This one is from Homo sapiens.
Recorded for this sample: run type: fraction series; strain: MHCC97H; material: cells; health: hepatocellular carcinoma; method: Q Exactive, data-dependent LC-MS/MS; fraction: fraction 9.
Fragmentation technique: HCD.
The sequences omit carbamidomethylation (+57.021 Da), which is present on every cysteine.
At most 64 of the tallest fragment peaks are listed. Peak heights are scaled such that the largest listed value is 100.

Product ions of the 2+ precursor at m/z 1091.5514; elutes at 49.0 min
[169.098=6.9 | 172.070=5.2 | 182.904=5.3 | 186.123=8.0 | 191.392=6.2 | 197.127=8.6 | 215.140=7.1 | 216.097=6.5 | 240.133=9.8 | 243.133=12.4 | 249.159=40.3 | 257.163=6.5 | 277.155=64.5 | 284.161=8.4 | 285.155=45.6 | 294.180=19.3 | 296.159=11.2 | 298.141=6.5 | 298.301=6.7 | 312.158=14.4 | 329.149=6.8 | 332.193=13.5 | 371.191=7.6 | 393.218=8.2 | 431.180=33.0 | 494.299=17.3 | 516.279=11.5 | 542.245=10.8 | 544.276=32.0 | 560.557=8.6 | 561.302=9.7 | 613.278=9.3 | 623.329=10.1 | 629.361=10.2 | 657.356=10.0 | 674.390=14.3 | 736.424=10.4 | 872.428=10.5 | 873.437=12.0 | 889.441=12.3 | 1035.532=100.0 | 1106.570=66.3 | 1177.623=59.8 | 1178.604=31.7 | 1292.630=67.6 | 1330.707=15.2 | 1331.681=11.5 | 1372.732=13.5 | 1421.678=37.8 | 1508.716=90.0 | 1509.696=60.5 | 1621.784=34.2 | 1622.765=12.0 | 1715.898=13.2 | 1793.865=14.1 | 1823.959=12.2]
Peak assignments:
y2: 294.180
y4: 494.299
y5: 623.329
y6: 736.424
y9: 1035.532
y10: 1106.570
y11: 1177.623
y12: 1292.630
y13: 1421.678
y14: 1508.716
y15: 1621.784
b2: 277.155
b5: 561.302
b6: 674.390
b5-NH3: 544.276
b6-NH3: 657.356
b8-NH3: 873.437
a2: 249.159
int. AP: 169.098
int. GN: 172.070
int. LE-CO: 215.140
int. AAP: 240.133
int. LE: 243.133
int. IGN: 285.155
int. PSDLE: 542.245
Proposed sequence: LYIGNLSEN(deam)AAPSDLESIFK
Certainty: 0.99
Other contenders: none
Modifications: deamidation on N9
Elemental formula: C98H152N22O34
Calculated monoisotopic mass: 2181.0841 Da
Precursor mass error: +1.9 ppm
Matched intensity: 66%
Cleavages seen: 12 of 19
Protein: Insulin-like growth factor 2 mRNA-binding protein 3 (IGF2BP3, O00425)
Taxon: Homo sapiens
Observed mass: 2181.088 Da
Order not shown by the fragments: L1-Y2, I3-N5, P12-D14, S17-I18, F19-K20